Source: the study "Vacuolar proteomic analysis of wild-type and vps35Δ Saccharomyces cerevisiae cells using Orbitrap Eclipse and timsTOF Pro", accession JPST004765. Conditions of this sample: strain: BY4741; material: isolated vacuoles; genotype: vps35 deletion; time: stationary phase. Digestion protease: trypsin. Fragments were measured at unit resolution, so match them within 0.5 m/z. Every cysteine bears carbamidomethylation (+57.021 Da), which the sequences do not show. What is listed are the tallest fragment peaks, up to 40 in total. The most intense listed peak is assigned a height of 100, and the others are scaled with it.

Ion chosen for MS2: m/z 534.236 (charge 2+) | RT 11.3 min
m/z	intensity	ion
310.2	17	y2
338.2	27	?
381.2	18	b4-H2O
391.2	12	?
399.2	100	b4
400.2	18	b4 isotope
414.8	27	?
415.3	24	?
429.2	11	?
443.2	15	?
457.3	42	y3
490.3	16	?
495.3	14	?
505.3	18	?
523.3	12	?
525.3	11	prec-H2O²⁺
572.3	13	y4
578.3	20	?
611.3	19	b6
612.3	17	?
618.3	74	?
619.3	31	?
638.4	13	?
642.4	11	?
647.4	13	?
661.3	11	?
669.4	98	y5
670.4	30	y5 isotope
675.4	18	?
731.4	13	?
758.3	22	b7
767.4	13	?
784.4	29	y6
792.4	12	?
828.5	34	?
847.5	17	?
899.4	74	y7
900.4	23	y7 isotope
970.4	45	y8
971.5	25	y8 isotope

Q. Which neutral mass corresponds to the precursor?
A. 1066.457 Da; that is (m/z − 1.00728) times 2.

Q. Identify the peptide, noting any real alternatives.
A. PADDPDFYK, 99%

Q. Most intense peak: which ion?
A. You are looking at b4 at m/z 399.2, which corresponds to the first 4 residues (PADD), charge 1+.

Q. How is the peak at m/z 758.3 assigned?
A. The peak at m/z 758.3 belongs to b7, i.e. the first 7 residues (PADDPDF), charge 1+.

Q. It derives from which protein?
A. Carboxypeptidase S (CPS1, P27614), residues 111 to 119.

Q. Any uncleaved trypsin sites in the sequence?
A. None.